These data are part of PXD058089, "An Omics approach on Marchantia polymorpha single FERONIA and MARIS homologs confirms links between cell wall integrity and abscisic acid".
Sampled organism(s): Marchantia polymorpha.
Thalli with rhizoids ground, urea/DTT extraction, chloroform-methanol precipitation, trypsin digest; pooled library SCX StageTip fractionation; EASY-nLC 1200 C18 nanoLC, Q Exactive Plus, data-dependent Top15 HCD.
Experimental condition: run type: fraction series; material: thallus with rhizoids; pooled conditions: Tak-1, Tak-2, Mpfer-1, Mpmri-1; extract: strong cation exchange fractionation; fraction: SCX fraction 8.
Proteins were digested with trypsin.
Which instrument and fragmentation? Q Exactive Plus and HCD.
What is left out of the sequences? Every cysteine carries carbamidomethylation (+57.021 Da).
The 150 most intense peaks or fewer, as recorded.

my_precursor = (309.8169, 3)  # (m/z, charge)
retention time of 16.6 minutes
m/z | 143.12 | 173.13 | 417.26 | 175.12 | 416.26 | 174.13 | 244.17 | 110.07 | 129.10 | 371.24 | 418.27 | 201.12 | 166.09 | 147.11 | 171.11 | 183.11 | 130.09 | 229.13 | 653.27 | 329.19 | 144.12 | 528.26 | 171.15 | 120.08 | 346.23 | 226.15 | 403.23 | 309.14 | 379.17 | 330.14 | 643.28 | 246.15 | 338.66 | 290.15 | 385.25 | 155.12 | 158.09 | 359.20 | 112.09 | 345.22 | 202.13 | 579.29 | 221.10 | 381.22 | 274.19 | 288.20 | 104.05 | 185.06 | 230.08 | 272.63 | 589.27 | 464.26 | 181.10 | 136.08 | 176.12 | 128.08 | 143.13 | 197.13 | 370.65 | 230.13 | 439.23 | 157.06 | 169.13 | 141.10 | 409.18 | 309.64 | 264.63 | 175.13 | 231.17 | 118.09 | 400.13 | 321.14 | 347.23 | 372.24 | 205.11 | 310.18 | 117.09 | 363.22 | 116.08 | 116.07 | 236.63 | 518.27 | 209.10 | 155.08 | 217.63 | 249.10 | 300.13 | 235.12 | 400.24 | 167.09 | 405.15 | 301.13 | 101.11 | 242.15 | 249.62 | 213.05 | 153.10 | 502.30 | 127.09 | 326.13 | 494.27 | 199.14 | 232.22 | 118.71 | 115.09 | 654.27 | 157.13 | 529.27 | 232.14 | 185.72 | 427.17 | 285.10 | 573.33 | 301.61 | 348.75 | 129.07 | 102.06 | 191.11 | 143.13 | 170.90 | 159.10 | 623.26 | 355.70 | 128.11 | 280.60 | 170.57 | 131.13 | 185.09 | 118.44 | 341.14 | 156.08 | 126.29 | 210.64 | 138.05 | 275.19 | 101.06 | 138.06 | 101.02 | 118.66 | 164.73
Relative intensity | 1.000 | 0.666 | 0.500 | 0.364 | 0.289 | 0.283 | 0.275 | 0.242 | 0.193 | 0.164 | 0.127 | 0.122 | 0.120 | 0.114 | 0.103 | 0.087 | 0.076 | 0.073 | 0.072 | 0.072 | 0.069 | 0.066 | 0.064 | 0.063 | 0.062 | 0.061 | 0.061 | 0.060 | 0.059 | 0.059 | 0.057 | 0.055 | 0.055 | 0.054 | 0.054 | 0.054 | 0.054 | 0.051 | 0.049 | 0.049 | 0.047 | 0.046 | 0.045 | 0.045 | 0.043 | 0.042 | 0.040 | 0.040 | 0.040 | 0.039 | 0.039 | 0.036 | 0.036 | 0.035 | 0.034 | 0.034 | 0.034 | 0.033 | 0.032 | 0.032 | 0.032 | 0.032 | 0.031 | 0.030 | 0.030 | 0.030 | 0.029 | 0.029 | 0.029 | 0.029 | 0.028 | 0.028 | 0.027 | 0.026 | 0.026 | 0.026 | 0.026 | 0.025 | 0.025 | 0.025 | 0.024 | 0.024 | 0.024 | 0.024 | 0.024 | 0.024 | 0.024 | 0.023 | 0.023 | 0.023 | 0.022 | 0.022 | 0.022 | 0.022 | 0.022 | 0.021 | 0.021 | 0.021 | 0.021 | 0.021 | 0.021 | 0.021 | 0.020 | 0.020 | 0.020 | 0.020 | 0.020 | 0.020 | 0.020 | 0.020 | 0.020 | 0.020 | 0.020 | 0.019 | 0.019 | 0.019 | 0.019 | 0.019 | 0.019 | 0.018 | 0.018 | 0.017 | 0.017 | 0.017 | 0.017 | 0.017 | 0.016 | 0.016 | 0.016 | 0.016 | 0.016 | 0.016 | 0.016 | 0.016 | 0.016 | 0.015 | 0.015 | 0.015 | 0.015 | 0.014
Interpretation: GINDM[Oxidation]HPK 0.99
Formula: C38H62N12O13S
Matched intensity: 31%
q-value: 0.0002
Protein match: Ribosomal protein L30 ferredoxin-like fold domain-containing protein (AXG93_4492s1460, A0A176W789)
Residues: 94-101
Organism: Marchantia polymorpha
Order taken from the database: G1-I2
Interpreted peaks:
- 101.11: imm K
- 104.05: imm M
- 110.07: imm H
- 129.10: y1-H2O
- 130.09: y1-NH3
- 143.12: a2
- 144.12: a2 M+1
- 147.11: y1
- 153.10: b2-H2O
- 171.11: b2
- 191.11: y3++
- 226.15: y2-H2O
- 244.17: y2
- 264.63: y4++
- 363.22: y3-H2O
- 370.65: y6-NH3++
- 379.17: y6++
- 381.22: y3
- 400.13: DM[Oxidation]H internal
- 464.26: y4-CH4SO
- 528.26: y4
- 529.27: y4 M+1
- 579.29: y5-CH4SO
- 643.28: y5